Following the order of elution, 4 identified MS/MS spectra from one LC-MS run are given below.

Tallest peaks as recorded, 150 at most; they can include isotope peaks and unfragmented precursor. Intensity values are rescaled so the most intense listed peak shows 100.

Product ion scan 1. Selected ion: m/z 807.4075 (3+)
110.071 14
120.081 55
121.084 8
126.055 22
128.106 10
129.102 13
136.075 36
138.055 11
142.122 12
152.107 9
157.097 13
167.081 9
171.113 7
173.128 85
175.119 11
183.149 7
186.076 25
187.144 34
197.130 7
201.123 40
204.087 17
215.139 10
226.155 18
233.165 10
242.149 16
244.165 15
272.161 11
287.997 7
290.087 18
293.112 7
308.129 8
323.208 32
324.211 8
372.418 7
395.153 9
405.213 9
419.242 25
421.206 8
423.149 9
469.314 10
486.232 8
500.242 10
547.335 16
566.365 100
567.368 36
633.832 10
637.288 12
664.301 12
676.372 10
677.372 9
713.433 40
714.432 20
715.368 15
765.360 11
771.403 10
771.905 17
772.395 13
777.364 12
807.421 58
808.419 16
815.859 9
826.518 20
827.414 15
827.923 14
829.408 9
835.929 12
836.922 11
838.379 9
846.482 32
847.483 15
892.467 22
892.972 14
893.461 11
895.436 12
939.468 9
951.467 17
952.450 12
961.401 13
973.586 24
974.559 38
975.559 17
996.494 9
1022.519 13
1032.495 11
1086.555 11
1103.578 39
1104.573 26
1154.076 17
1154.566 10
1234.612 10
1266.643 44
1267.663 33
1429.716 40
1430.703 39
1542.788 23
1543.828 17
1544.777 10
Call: LTDSGYLQLYYEQGLEKPFR
Conf.: near certain
Lower-ranked matches: -
Precursor mass error: -2.2 ppm
Share of listed intensity explained: 38%
Protein match: Stonin-2 (Ston2, D4AB66)
Fragment ions: 120.081 [imm F], 121.084 [imm F iso1], 136.075 [imm Y], 175.119 [y1], 187.144 [a2], 197.130 [b2-H2O], 215.139 [b2], 405.213 [internal-YLQ], 419.242 [y3], 421.206 [internal-SGYL], 423.149 [internal-DSGY], 547.335 [y4], 633.832 [y10++], 637.288 [b6], 676.372 [y5], 677.372 [y5 iso1], 715.368 [y11++], 771.905 [y12++], 827.414 [y13-NH3++], 827.923 [y13-NH3++ iso1], 835.929 [y13++], 846.482 [y7], 847.483 [y7 iso1], 892.467 [y14++], 892.972 [y14++ iso1], 974.559 [y8], 975.559 [y8 iso1], 1086.555 [y9-NH3], 1103.578 [y9], 1104.573 [y9 iso1], 1154.076 [y19++], 1266.643 [y10], 1429.716 [y11], 1542.788 [y12]

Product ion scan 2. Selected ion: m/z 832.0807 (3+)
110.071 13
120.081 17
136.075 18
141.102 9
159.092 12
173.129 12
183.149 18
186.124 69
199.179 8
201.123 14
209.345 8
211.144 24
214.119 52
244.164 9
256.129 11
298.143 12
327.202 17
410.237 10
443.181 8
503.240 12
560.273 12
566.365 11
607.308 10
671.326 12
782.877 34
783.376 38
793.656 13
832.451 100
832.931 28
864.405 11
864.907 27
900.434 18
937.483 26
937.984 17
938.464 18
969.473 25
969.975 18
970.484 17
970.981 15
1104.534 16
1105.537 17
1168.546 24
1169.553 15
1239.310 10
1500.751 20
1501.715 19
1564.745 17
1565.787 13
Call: NVITEPIYPEAVHMFAVNM[Oxidation]FR
Conf.: very likely
Lower-ranked matches: NVITEPIYPEAVHM[Oxidation]FAVNMFR [long shot]
Precursor mass error: +0.7 ppm
Share of listed intensity explained: 53%
Protein match: Serine/threonine-protein phosphatase 2A 56 kDa regulatory subunit (Ppp2r5c, A0A8I6A0C3)
Fragment ions (top candidate): 110.071 [imm H], 120.081 [imm F], 136.075 [imm Y], 183.149 [internal-PI-CO], 186.124 [a2], 211.144 [internal-PI], 214.119 [b2], 298.143 [internal-PEA], 327.202 [b3], 410.237 [b4-H2O], 782.877 [y13++], 783.376 [y13++ iso1], 864.405 [y14++], 900.434 [y7], 969.473 [y16++], 969.975 [y16++ iso1], 970.484 [y16++ iso2], 970.981 [y16++ iso3], 1168.546 [y9], 1169.553 [y9 iso1], 1500.751 [y13-CH4SO], 1564.745 [y13]

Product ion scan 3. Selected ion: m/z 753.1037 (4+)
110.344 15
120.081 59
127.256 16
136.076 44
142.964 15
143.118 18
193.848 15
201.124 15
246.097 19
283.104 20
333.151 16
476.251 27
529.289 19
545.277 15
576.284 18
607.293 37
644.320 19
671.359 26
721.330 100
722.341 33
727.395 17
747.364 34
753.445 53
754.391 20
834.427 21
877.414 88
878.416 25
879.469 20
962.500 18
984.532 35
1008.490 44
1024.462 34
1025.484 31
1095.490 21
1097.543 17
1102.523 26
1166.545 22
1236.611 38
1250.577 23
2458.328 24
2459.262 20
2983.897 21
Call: SKDVVDYSEENFAIVFAAM[Oxidation]GVNMETAR
Conf.: very likely
Lower-ranked matches: -
Precursor mass error: -1.3 ppm
Share of listed intensity explained: 41%
Protein match: V-type proton ATPase subunit B, brain isoform (Atp6v1b2, P62815)
Fragment ions: 120.081 [imm F], 136.076 [imm Y], 476.251 [y4], 529.289 [b5], 607.293 [y5], 644.320 [b6], 721.330 [y6], 877.414 [y8], 878.416 [y8 iso1], 1024.462 [y9], 1095.490 [y10], 1166.545 [y11]

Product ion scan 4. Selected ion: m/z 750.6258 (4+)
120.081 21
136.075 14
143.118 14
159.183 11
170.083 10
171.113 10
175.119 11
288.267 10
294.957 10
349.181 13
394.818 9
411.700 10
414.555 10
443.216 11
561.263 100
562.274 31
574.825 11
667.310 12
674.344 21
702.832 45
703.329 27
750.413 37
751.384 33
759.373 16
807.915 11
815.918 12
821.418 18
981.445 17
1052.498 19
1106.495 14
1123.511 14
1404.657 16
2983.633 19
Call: VISHGGYYGDGLNAIIVFAAC[Carbamidomethyl]FLPDSSR
Conf.: very likely
Lower-ranked matches: -
Precursor mass error: +3.1 ppm
Share of listed intensity explained: 70%
Fragment ions: 120.081 [imm F], 136.075 [imm Y], 143.118 [internal-GL-CO], 171.113 [internal-GL], 175.119 [y1], 349.181 [y3], 561.263 [y5], 562.274 [y10++], 667.310 [b13++], 674.344 [y6], 702.832 [b14++], 703.329 [b14++ iso1], 759.373 [b15++], 815.918 [b16++], 821.418 [y7], 981.445 [y8], 1052.498 [y9], 1106.495 [b11], 1123.511 [y10], 1404.657 [b14]

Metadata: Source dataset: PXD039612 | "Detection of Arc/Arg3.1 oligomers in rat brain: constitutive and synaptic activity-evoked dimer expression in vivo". This one is from Rattus norvegicus. Peptides were produced with trypsin as the protease. Instrument used: Orbitrap Exploris 480. Fragmentation used: HCD.